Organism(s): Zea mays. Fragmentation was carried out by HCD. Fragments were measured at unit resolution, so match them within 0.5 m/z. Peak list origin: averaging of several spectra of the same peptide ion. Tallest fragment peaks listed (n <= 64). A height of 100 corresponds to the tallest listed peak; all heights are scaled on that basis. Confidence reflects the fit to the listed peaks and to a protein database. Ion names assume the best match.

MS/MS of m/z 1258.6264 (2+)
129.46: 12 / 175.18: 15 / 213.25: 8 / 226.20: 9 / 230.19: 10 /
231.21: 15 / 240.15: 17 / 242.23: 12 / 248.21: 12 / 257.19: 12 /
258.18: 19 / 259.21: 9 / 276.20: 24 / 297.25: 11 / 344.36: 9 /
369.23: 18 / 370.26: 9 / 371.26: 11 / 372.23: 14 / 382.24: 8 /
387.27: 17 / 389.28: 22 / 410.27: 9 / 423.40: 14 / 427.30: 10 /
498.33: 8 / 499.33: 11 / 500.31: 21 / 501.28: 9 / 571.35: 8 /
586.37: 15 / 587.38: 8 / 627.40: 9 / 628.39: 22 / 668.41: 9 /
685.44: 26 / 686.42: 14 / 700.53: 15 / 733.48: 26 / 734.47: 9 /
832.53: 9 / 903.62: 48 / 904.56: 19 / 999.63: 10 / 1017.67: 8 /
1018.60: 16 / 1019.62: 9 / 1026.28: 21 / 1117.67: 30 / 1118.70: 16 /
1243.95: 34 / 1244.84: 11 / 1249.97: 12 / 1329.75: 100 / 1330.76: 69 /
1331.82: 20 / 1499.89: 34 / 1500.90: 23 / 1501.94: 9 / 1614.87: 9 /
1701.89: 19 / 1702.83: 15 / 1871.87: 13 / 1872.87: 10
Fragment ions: 175.18 y(1)+, 423.40 y(3)+, 586.37 y(4)+, 733.48 y(5)+, 832.53 y(6)+, 903.62 y(7)+, 1018.60 y(8)+, 1117.67 y(9)+, 1329.75 y(11)+, 1499.89 y(13)+, 1614.87 y(14)+, 1701.89 y(15)+, 1871.87 y(17)+, 389.28 b(3)+, 1017.67 b(9)+, 258.18 b(2)-H2O+, 371.26 b(3)-H2O+, 372.23 b(3)-NH3+, 499.33 b(4)-H2O+, 500.31 b(4)-NH3+, 627.40 b(5)-H2O+, 628.39 b(5)-NH3+, 685.44 b(6)-NH3+, 999.63 b(9)-H2O+, 248.21 a(2)+, 276.20 y(2)+ or b(2)+, 1249.97 parent-H2O++, 501.28 b(4)-NH3+ 13C, 587.38 y(4)+ 13C, 686.42 b(6)-NH3+ 13C, 734.47 y(5)+ 13C, 904.56 y(7)+ 13C, 1019.62 y(8)+ 13C, 1118.70 y(9)+ 13C, 1330.76 y(11)+ 13C, 1500.90 y(13)+ 13C, 1702.83 y(15)+ 13C, 1872.87 y(17)+ 13C
Top candidate: QFIQQGLSDGLPDVDAVFYFTR 99%
Modified residues: none
Molecular formula: C116H170N28O35
Calculated mass: 2515.2383 Da
Explained intensity: 70%
Order not fixed by the main ion series: Q1-I3, G6-L7, G10-L11, P12-D13, F20-T21